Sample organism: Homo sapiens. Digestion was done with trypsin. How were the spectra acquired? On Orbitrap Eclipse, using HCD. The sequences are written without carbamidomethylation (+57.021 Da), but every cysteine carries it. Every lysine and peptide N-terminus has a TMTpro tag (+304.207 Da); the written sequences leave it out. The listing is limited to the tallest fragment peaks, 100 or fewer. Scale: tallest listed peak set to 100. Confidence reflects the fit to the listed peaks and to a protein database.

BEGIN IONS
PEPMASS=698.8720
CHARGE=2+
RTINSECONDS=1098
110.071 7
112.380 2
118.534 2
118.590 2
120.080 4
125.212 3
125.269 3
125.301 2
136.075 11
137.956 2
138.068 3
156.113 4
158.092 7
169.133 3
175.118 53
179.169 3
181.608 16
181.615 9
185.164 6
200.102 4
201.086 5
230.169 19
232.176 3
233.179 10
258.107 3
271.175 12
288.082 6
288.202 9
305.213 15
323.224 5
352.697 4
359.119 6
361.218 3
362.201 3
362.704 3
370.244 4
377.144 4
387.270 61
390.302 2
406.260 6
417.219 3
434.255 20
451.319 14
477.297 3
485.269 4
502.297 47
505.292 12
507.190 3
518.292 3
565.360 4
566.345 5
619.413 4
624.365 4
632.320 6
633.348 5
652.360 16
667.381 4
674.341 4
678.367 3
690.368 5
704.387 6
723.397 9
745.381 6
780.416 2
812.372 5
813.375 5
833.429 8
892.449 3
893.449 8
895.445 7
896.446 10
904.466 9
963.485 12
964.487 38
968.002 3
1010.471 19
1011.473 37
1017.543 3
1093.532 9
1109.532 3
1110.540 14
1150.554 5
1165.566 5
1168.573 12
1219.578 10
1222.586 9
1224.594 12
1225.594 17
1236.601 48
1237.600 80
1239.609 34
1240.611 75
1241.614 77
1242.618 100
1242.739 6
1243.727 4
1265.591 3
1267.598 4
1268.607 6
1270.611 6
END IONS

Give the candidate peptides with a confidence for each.
EAFAGDDVIR
Match confidence: 99%

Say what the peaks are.
F immonium 120.08
y1-17 158.09
y1 175.12
y2-17 271.18
int GDD 288.08
y2 288.20
whole tag 305.21
int AGDD 359.12
y3-17 370.24
y3 387.27
a1 406.26
b1 434.26
a2 477.30
y4-17 485.27
y4 502.30
b2 505.29
a3 624.37
b3 652.36
y6 674.34
b4 723.40
y7 745.38
b5 780.42
y8 892.45
b6 895.45
y9 963.49
b7 1010.47
b8 1109.53